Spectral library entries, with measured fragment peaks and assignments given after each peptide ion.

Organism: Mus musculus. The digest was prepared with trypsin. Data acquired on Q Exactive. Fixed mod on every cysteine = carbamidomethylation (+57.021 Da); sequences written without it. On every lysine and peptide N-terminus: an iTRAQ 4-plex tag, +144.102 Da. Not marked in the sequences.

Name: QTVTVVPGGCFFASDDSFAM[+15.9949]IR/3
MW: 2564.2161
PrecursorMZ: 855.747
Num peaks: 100
110.071 60
120.081 100 immonium F
133.043 13 immonium C(cam)
136.076 21
138.055 10
145.109 71 cleaved tag
155.082 16
158.092 8 y1-NH3
159.092 22
163.118 20
169.134 9
175.119 56 y1
178.211 8
183.149 8
197.128 8
201.123 8
212.103 34 internal PGG
228.183 10
229.129 15
230.198 13
235.119 8
242.150 10
244.178 11
246.157 9
251.150 8
258.193 32
263.102 10
267.109 7
267.149 10
269.107 12
273.167 20 b1
280.111 7
281.124 34
288.203 15 y2
291.215 61
343.143 15
344.138 29
356.178 9
359.204 44
371.239 7 y3-CH4SO
372.133 36 internal PGGC
374.215 19 b2
386.251 66
400.197 8
401.263 11
402.246 14
419.273 15
428.193 14
429.258 21
431.235 8
442.277 10 y4-CH4SO
454.278 10
455.176 9 internal CFF
462.281 7
471.341 10
472.344 14
473.284 26 b3
478.279 22
491.207 21
499.335 67
500.339 79
501.184 13
506.273 62 y4
519.202 14 internal PGGCF
530.306 14
532.357 13
550.302 7
556.321 77 b4-H2O
572.220 11
574.332 49 b4
579.309 14
591.363 17
612.420 8
613.423 30
619.359 44
626.328 15
627.268 8
629.370 9
655.389 81 b5-H2O
673.400 78 b5
676.377 46 y6-CH4SO
687.357 22
732.444 24
739.415 9
772.469 93 b6
772.546 7
791.405 39 y7-CH4SO
831.507 11
836.428 8
836.931 10
906.433 16 y8-CH4SO
914.540 12
979.475 9
993.464 57 y9-CH4SO
999.618 18
1045.593 17
1057.461 16 y9
1064.499 46 y10-CH4SO
1128.496 11 y10
1211.569 26 y11-CH4SO
Confidence: secure, 99%

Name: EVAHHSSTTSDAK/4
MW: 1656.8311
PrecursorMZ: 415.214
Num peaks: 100
110.071 96 immonium H
124.039 2
125.071 3
129.102 2
139.086 3
145.109 12 cleaved tag
147.076 2 internal SS-CO
153.065 3
156.076 3
157.061 9 internal SS-H2O
159.076 10
163.118 6
167.081 4
171.076 7
175.071 7 internal SS
175.119 6
179.092 4
185.092 3
189.143 3
189.152 2
191.149 5
196.108 2
203.066 6 internal SD
207.087 5 internal HS-H2O
225.098 16 internal HS
228.183 5
246.098 2
246.156 6 a1
246.193 7
253.093 2
254.113 2
258.097 3
272.124 2
274.152 16 b1
274.188 2 y1-NH3
275.125 6 internal HH
282.816 3
286.145 2
288.819 2
289.210 2
291.162 3 b4++
291.215 90 y1
294.118 3 internal HSS-H2O
301.199 3
308.170 2 internal VAH
312.130 2 internal HSS
314.136 3
326.965 12
336.689 3
337.696 5
344.976 83
345.225 4 a2
345.694 20
353.509 3
359.691 28 b5++
361.250 3
362.252 100 y2
372.237 2
373.220 20 b2
377.157 4
380.204 13
388.200 3
389.209 8
393.201 2
394.201 16 b6-H2O++
395.166 3
399.005 3
402.206 2
403.207 34 b6++
422.712 2
423.719 3
428.712 14
432.726 5
437.718 13 b7-H2O++
444.257 62 b3
446.724 8 b7++
459.268 7 y3-H2O
461.282 2
466.229 2
470.232 5
477.279 23 y3
479.236 9
483.248 3
488.241 7 b8-H2O++
516.753 4
520.756 3
529.760 6
538.763 3 b9-H2O++
546.306 6 y4-H2O
552.325 2
553.322 39 a4
564.310 10 y4
573.275 3
580.315 2
581.316 54 b4
629.339 2
686.358 4
688.376 2
690.382 2 a5
718.377 4 b5
Confidence: secure, 99%

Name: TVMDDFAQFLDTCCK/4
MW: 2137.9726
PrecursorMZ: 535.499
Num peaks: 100
101.071 5 immonium Q
103.054 2
104.053 2 immonium M
110.071 3
119.082 2
120.081 100 immonium F
133.043 16 immonium C(cam)
136.076 19
145.108 11 cleaved tag
149.045 2
175.119 8
183.077 4
189.087 2 internal DT-CO
200.103 13 internal AQ
201.124 2 internal LD-CO
217.082 5 internal DT
217.134 3
218.162 3 a1
226.127 3 y2++
228.182 6
229.118 5 internal LD
230.129 4
231.061 3 internal DD
231.113 7
233.165 26 internal FL-CO
235.108 3
246.157 9 b1
246.193 2
248.139 6 internal QF-CO
251.103 2
258.123 4
259.140 7
261.160 8 internal FL
276.134 3 internal QF
280.111 6
281.051 8
291.215 89 y1
299.062 5
301.200 3
306.141 5 y3++
308.106 3
312.155 2 internal LDT-H2O
330.166 2 internal LDT
331.189 3
345.225 18 b2
347.171 6 internal FAQ
356.666 2 y4++
372.191 2
376.186 3 internal FLD
382.172 2
388.269 4
390.283 2
405.174 9 y5-H2O++
415.036 5
420.257 4
422.255 5
433.236 2 y2-H2O
434.219 7 y2-NH3
438.283 14
444.273 4
448.270 7 a3
449.242 3
451.246 65 y2
461.716 3 y6-H2O++
464.225 3
476.266 12 b3
486.234 3
492.293 2
493.294 2
507.269 4
517.284 2
517.328 4
518.311 2
519.292 5
557.356 2
586.404 2
591.294 22 b4
594.250 3 y3-NH3
599.279 3 y8-H2O++
611.277 20 y3
672.384 18
687.346 2
688.308 3 b5-H2O
694.314 3 y4-H2O
704.316 4
705.317 4
706.320 92 b5
712.324 15 y4
742.352 3
809.341 26 y5-H2O
819.452 4
825.397 6 a6
827.351 20 y5
853.389 30 b6
922.425 6 y6-H2O
924.425 12 b7
940.436 7 y6
1052.484 9 b8
1069.488 2 y7-H2O
1087.506 3 y7
Confidence: secure, 99%

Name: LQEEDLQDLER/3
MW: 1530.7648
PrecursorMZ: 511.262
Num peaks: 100
101.071 7 immonium Q
102.055 10 immonium E
110.071 9
112.087 3 immonium R-NH3
120.081 10
130.050 3
136.076 27
145.108 23 cleaved tag
158.093 9 y1-NH3
159.091 3
175.119 61 y1
181.061 3
183.113 4
199.072 3
201.124 18 internal DL-CO
207.138 4
215.139 3 internal LE-CO
217.134 7
226.082 3
226.118 3
227.066 7 internal ED-H2O
229.118 5 internal DL
230.198 7 a1
241.082 7
243.134 4 internal LE
244.093 5 internal QD
245.077 3 internal ED
258.108 3 internal QE
258.193 16 b1
264.183 3
269.124 8
271.176 4
272.171 3
278.175 4
286.151 4 y2-H2O
287.135 8 y2-NH3
291.215 14
292.178 5
294.145 5
304.161 15 y2
305.140 3
316.204 12
321.664 7 y5-H2O++
328.651 7
340.150 3
357.177 4 internal DLQ
357.263 3
382.209 3
386.252 22 b2
400.218 3 y3-NH3
417.246 50 y3
469.275 5
470.279 6
478.804 7
484.167 3
486.304 17
487.305 22 a3
498.269 4 b3-NH3
501.352 4
502.179 3 internal QEED
515.250 4 y4-NH3
515.295 35 b3
520.326 5
532.273 69 y4
534.311 6
535.308 8
559.340 7
576.289 10
591.363 4
616.347 7 a4
619.358 4
623.363 4
627.312 3 b4-NH3
631.406 4
642.322 10 y5-H2O
643.305 35 y5-NH3
644.343 19 b4
656.295 4
660.332 44 y5
691.317 3
715.400 3
728.431 7
729.434 17
738.379 4
741.355 8 b5-H2O
742.341 5 b5-NH3
757.360 4
758.364 5
759.365 100 b5
763.469 3
773.416 8 y6
778.349 7
812.503 4
817.446 3
872.451 4 b6
875.499 6
876.501 54
878.446 7
888.442 5 y7
925.417 4
Confidence: secure, 99%

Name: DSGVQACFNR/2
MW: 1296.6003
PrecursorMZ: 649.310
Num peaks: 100
101.071 5 immonium Q
110.071 26
112.087 7 immonium R-NH3
120.081 19 immonium F
133.043 24 immonium C(cam)
136.076 10
144.106 5
145.109 39 cleaved tag
149.613 5
149.645 5
158.092 17 y1-NH3
163.119 17
173.128 6
175.119 66 y1
178.210 6
188.151 28
201.123 5
207.138 9
216.146 5
228.183 6
232.075 4 internal AC
232.141 7 a1
238.083 4
242.122 8
246.127 6
246.158 4
255.109 6
260.135 47 b1
262.152 10
271.176 7
272.135 18 y2-NH3
274.121 7
274.152 5
278.175 7
280.112 10
288.203 4
289.162 6 y2
291.215 100
305.139 9
307.163 6
317.194 4
319.172 7 a2
322.165 5
343.107 10
345.225 7
347.168 10 b2
360.133 6 internal QAC
361.153 9
362.157 10
374.180 4
376.196 4 a3
378.247 4
386.178 8 b3-H2O
390.283 22
392.262 8
402.178 5
404.190 46 b3
419.202 7 y3-NH3
421.154 4
431.205 7
432.209 10
435.162 5
436.230 10 y3
444.293 4
475.264 26 a4
491.330 9
503.259 45 b4
520.287 5
532.231 5
558.343 6
562.209 4
579.234 10 y4-NH3
596.261 11 y4
603.321 4 a5
605.377 4
617.819 4
619.340 4
631.314 27 b5
631.401 10
634.299 7
635.301 10
640.801 4
667.298 24 y5
702.354 15 b6
733.369 5
734.369 9
771.380 7
778.331 12 y6-NH3
795.357 36 y6
862.379 5 b7
877.447 10
894.422 11 y7
951.446 19 y8
1021.452 4 y9-NH3
1038.479 61 y9
1090.525 6
1135.497 6
1136.482 9
1152.627 5
1153.503 70
Confidence: secure, 99%